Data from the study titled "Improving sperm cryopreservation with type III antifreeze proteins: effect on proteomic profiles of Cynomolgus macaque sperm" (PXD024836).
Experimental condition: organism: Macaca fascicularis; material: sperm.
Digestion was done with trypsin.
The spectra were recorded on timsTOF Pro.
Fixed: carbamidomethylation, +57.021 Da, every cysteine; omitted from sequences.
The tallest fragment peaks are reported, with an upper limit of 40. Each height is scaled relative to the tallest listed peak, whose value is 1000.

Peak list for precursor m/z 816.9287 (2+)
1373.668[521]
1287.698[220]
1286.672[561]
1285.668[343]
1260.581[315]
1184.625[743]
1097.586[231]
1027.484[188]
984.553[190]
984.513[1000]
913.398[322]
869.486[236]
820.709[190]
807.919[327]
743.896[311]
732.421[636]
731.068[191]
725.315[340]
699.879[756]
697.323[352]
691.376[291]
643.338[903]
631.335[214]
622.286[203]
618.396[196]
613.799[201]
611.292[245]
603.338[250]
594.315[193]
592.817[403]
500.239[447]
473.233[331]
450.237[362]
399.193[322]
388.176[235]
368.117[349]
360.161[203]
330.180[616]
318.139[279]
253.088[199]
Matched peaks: 984.513 is y(8); 643.338 is y(11)++; 699.879 is y(12)++; 1184.625 is y(10); 732.421 is y(6); 330.180 is b(3)-H2O; 1373.668 is b(12); 592.817 is y(10)++; 368.117 is internal DHD; 1285.668 is y(11); 807.919 is precursor-H2O++; 1260.581 is b(11); 691.376 is y(12)-NH3++; 869.486 is y(7); 1097.586 is y(9); 631.335 is b(6)-H2O
Plausible peptides: {"FSITSIDHDLMLIK": "near certain, 99%"}
Monoisotopic mass: 1631.8593 Da; Precursor mass error: -10.1 ppm; Bonds covered: 9 of 13; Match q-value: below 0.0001; Measured neutral mass: 1631.843 Da